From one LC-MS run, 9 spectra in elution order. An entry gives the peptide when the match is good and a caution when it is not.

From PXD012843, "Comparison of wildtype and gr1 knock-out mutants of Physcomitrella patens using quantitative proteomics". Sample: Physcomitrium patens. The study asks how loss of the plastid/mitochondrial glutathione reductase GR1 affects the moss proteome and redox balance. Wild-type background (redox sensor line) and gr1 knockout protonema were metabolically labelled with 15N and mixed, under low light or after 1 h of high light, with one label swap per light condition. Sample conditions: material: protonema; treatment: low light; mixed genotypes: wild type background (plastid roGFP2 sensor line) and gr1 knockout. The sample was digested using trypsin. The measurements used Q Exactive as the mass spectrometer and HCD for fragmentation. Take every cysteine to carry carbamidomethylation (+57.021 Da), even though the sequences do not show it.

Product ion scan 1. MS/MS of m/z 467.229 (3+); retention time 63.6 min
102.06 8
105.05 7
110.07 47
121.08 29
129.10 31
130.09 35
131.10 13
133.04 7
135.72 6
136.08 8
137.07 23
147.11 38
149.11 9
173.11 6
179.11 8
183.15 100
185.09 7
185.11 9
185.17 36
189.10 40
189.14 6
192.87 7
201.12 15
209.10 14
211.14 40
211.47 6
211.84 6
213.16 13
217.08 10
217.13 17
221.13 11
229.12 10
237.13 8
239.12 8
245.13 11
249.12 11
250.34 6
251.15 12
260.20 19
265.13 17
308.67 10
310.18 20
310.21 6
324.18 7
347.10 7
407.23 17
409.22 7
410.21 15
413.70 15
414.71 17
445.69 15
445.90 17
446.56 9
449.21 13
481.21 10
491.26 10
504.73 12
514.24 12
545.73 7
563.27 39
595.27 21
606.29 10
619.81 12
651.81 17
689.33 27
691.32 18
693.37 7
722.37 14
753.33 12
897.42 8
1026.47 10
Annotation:
mz,ion
147.11,y1 +K
260.20,y2 +I
491.26,y4 +AC
606.29,y5 +D
753.33,y6 +M[Oxidation]
445.69,y7++ +H
481.21,y8++ +A
545.73,y9++ +E
595.27,y10++ +V
651.81,y11++ +L
211.14,b2 +PL
310.21,b3 +V
324.18,b6++ +EAH
129.10,y1-H2O
130.09,y1-NH3
689.33,y6-CH4SO
413.70,y7-CH4SO++
897.42,y8-CH4SO
449.21,y8-CH4SO++
563.27,y10-CH4SO++
619.81,y11-CH4SO++
183.15,a2
445.90,prec-CH4SO+++
347.10,DAC internal
102.06,immonium E
110.07,immonium H
133.04,immonium C(cam)
Leading candidate: PLVEAHM[Oxidation]DACIK (99%)

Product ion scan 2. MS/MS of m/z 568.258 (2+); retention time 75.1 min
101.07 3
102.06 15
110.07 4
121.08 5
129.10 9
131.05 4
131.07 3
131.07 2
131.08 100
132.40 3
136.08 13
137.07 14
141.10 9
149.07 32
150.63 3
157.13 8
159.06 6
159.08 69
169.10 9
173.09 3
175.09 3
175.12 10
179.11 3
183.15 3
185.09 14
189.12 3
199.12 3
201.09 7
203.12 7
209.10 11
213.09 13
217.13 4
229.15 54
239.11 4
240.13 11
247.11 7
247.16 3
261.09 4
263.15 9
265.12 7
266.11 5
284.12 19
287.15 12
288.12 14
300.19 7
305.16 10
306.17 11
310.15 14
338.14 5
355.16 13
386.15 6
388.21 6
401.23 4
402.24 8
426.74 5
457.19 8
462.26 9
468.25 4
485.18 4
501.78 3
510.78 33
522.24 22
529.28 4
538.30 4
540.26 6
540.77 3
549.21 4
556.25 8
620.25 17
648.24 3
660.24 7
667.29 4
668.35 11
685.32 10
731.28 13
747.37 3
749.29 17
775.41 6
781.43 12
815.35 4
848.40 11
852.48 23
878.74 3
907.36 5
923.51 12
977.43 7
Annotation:
mz,ion
229.15,y2 +PL
300.19,y3 +A
538.30,y5 +TH
685.32,y6 +M[Oxidation]
848.40,y7 +Y
977.43,y8 +E
159.08,b2 +SA
288.12,b3 +E
907.36,b8
131.08,a2
310.15,THA internal
386.15,M[Oxidation]TH internal
457.19,M[Oxidation]THA internal
549.21,YM[Oxidation]TH internal
102.06,immonium E
110.07,immonium H
136.08,immonium Y
Leading candidate: SAEYM[Oxidation]THAPL (99%)

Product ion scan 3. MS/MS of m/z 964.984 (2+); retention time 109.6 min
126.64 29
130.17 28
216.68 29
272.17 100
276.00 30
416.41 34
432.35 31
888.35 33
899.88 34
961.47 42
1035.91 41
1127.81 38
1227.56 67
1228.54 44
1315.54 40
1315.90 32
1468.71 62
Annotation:
mz,ion
272.17,y2 +PR
961.47,y8
1227.56,y10 +HE
1468.71,y13 +GAI
Leading candidate: TSATVGAIHENAEVFEPR picked at isotope +1 (60%); else none of these (40%)

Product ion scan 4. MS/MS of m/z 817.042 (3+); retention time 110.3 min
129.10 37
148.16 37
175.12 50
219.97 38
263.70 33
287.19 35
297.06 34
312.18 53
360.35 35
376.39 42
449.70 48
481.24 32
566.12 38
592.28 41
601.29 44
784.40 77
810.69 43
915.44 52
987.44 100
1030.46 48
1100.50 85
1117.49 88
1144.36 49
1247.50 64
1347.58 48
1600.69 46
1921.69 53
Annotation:
mz,ion
175.12,y1 +R
312.18,y2 +H
784.40,y6
915.44,y7 +M
1030.46,y8 +D
1117.49,y9 +S
1347.58,y11 +TE
987.44,b10
1100.50,b11 +L
601.29,b12++ +T
449.70,b9-H2O++
592.28,b12-H2O++
810.69,prec-NH3+++
481.24,ETLH internal
Leading candidate: KGDIGDENSALTESDMEETLHR picked at isotope +2 (90%)

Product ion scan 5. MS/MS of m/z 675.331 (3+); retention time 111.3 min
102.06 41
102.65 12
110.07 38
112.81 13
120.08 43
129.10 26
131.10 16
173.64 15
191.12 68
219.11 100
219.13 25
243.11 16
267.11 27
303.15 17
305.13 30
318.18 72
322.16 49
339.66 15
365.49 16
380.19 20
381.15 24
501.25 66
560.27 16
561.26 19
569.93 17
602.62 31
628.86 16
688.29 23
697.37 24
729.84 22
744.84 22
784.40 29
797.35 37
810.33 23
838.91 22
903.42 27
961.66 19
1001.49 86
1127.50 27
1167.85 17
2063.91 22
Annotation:
mz,ion
219.13,y2 +LS
784.40,y8
797.35,y15++
219.11,b2 +AF
318.18,b3 +V
697.37,b6 +IHE
1127.50,b10
838.91,b16++
903.42,b17++ +E
191.12,a2
267.11,HE internal
380.19,IHE internal
102.06,immonium E
110.07,immonium H
120.08,immonium F
Leading candidate: AFVIHEAEDDLGKGGHELS (90%)

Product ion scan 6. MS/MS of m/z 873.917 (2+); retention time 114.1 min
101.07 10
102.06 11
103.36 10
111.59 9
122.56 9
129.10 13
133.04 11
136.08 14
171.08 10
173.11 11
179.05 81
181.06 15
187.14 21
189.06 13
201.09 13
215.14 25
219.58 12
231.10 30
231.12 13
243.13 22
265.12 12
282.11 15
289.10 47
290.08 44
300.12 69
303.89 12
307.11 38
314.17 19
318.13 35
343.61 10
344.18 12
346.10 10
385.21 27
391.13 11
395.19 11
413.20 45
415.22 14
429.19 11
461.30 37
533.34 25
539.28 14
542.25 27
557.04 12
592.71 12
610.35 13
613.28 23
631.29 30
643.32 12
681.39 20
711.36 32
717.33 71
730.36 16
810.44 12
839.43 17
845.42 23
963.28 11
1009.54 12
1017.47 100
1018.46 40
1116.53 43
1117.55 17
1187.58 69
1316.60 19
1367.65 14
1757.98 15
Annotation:
mz,ion
179.05,y1 +C
307.11,y2 +Q
717.33,y6
845.42,y7 +K
1017.47,y9 +GD
1116.53,y10 +V
1187.58,y11 +A
1316.60,y12 +E
318.13,b3 +EST
631.29,b6 +LEA
730.36,b7 +V
289.10,y2-H2O
290.08,y2-NH3
300.12,b3-H2O
413.20,b4-H2O
542.25,b5-H2O
613.28,b6-H2O
102.06,a1
187.14,TL-CO internal
201.09,EA internal
215.14,TL internal
243.13,LE internal
314.17,LEA internal
344.18,TLE internal
539.28,PLAEQ internal
101.07,immonium Q
133.04,immonium C(cam)
Leading candidate: ESTLEAVGDKPLAEQC (99%)

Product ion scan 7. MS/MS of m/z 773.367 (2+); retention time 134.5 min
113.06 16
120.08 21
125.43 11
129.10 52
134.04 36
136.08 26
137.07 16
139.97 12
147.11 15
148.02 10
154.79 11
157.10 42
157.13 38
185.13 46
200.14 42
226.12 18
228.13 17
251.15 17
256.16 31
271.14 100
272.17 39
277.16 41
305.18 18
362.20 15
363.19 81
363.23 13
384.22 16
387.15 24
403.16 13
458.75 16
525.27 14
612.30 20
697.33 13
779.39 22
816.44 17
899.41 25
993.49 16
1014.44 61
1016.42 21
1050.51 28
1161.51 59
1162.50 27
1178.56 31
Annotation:
mz,ion
147.11,y1 +K
305.18,y3 +TG
362.20,y4 +G
525.27,y5 +Y
612.30,y6 +S
899.41,y9 +TAD
1014.44,y10 +D
1161.51,y11 +F
157.10,b2 +GV
271.14,b3 +N
384.22,b4 +L
129.10,a2
200.14,NL-CO internal
228.13,NL internal
120.08,immonium F
136.08,immonium Y
Leading candidate: GVNLFDTADSYGTGK picked at isotope +1 (99%)

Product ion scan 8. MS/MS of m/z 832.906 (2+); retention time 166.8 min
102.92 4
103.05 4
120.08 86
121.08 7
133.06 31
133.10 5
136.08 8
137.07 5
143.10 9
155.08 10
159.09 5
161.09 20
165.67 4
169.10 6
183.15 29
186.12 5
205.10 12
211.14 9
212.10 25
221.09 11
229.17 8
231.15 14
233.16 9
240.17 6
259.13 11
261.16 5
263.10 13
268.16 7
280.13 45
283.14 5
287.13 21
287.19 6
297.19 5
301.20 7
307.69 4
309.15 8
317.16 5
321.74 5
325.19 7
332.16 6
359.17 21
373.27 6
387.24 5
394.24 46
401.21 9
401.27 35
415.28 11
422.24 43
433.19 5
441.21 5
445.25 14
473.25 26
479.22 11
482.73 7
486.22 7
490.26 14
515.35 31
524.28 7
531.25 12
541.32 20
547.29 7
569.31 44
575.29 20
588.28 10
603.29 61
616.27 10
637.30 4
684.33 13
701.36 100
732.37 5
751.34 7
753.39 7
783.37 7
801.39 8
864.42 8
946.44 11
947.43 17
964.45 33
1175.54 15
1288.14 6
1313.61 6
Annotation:
mz,ion
133.06,y1 +N
280.13,y2 +F
490.26,y4 +PI
547.29,y5 +G
701.36,y7 +PG
864.42,y8 +Y
261.16,b2 +FL
801.39,b9
964.45,b10 +Y
1175.54,b13 +PGG
263.10,y2-NH3
473.25,y4-NH3
684.33,y7-NH3
616.27,b7-NH3
783.37,b9-H2O
946.44,b10-H2O
947.43,b10-NH3
233.16,a2
212.10,PGG internal
268.16,GPI internal
283.14,NPA internal
309.15,PGGP internal
325.19,GGPI internal
332.16,PAY internal
422.24,PGGPI internal
569.31,PGGPIF internal
120.08,immonium F
136.08,immonium Y
Leading candidate: FLGGSGNPAYPGGPIFN (90%)

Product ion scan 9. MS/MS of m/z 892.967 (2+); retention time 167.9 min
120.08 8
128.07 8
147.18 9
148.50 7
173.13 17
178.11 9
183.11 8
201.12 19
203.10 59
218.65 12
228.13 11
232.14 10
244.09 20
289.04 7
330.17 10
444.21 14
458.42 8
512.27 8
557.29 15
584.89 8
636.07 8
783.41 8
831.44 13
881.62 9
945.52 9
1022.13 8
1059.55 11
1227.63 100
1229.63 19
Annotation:
mz,ion
232.14,y2 +GR
831.44,y8
1059.55,y10 +DL
1227.63,y12 +PA
201.12,b2 +SL
330.17,b3 +E
444.21,b4 +N
557.29,b5 +L
783.41,y15-H2O++
183.11,b2-H2O
173.13,a2
228.13,NL internal
244.09,EN internal
Leading candidate: SLENLPADLASAIQEGR picked at isotope +1 (90%)